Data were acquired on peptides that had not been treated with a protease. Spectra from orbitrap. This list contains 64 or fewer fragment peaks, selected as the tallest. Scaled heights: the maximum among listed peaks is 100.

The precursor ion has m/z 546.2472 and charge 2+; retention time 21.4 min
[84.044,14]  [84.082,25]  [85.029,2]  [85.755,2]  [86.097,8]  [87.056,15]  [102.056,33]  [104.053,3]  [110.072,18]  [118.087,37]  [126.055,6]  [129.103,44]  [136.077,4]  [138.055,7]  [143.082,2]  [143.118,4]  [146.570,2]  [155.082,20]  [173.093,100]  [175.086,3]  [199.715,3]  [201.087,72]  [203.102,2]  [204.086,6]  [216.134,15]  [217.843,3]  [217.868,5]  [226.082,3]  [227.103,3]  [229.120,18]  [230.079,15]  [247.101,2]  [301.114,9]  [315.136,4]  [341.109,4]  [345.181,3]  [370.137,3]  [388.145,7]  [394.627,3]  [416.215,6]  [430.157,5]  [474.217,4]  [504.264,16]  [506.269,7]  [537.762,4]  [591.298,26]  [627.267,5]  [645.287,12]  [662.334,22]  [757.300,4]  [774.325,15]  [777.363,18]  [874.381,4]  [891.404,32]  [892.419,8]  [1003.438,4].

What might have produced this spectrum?
1. AENDASKEEV (99%)

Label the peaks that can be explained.
y1 +V at 118.087; y4 +KEE at 504.264; y5 +S at 591.298; y6 +A at 662.334; y7 +D at 777.363; y8 +N at 891.404; b2 +AE at 201.087; b3 +N at 315.136; b4 +D at 430.157; y2-H2O at 229.120; y8-NH3 at 874.381; y9-NH3 at 1003.438; a2 at 173.093; internal SK at 216.134; internal ND at 230.079; internal NDA at 301.114; internal NDAS at 388.145; internal ASKE at 416.215; internal SKEE at 474.217; imm E-H2O at 84.044; imm K-NH3 at 84.082; imm N at 87.056; imm E at 102.056

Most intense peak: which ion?
Peak m/z 173.093 -> a2: the first 2 residues (AE), charge 1+, minus CO.

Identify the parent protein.
Kinesin-1 heavy chain (KIF5B, P33176), residues 479 to 488.